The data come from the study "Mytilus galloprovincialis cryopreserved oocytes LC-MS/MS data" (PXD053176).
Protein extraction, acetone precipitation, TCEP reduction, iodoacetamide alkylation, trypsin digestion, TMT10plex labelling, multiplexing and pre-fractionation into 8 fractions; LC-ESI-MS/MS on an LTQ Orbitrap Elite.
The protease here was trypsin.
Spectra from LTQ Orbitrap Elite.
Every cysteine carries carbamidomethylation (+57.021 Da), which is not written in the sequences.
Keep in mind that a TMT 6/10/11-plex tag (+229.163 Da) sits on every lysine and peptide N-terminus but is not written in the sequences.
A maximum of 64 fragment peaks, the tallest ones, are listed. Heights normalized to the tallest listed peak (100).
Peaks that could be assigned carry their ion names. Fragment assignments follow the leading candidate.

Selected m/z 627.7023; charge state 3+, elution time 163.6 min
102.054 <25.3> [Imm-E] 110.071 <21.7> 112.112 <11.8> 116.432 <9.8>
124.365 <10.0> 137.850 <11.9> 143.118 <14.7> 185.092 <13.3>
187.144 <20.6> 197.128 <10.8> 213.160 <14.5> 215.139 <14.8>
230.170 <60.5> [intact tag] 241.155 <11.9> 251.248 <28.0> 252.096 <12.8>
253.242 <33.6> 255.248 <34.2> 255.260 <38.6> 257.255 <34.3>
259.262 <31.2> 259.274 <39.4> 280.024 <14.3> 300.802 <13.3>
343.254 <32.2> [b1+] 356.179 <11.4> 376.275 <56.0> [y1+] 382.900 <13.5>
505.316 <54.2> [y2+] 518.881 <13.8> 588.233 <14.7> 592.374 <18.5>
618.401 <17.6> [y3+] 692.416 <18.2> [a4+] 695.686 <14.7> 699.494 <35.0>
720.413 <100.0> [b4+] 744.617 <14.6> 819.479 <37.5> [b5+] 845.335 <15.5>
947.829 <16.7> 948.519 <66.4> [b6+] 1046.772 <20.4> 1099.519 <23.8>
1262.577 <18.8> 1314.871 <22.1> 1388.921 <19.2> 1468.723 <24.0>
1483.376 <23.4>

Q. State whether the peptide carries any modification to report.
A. None to report.

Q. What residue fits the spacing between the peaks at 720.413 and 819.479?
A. A residue mass of 99.068, that of valine (V), matches the observed gap of 99.066.

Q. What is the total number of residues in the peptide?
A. 12 amino acid residues.

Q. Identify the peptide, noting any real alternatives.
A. IFTEVEITTLEK (0.99)